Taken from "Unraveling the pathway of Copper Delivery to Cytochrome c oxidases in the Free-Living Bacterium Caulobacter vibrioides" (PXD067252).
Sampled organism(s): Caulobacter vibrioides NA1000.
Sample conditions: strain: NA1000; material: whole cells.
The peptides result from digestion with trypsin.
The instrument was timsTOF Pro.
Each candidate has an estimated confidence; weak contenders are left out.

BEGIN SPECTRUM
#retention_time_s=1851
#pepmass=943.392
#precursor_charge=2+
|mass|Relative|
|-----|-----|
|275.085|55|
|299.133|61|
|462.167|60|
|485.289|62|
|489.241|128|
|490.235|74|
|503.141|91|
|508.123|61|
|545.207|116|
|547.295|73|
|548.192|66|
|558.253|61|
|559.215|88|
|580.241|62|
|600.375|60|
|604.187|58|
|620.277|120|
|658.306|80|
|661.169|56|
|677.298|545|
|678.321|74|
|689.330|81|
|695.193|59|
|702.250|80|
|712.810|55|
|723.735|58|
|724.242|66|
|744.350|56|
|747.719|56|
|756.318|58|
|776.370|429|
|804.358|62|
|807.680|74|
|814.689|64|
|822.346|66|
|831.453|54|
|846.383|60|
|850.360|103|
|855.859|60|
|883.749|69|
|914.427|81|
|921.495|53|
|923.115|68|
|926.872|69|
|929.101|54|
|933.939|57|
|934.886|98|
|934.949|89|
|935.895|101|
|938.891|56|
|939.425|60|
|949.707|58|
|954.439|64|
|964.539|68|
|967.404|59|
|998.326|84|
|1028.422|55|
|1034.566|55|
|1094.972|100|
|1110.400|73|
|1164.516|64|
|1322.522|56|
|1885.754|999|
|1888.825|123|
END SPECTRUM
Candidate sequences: {"DAGMSTC(+57.02)C(+57.02)GGIVGMGEQR": "90%"}
PTMs: carbamidomethylation on C7 and carbamidomethylation on C8
Molecular formula: C71H120N24O28S4
Calculated mass: 1884.7587 Da
Explained intensity: 44%
Backbone bonds with an ion: 7 of 17
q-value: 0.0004
Protein: Biotin synthase (bioB, B8H640)
Location: 187-204
Observed mass: 1884.769 Da
Assignments:
mz,ion
462.17,b5+
489.24,y4+
545.21,b6-H2O+
620.28,y5+
677.30,y6+
712.81,y13++
756.32,y14++
776.37,y7+
850.36,y16++
934.89,precursor-NH3++
1110.40,b11+
1885.75,precursor+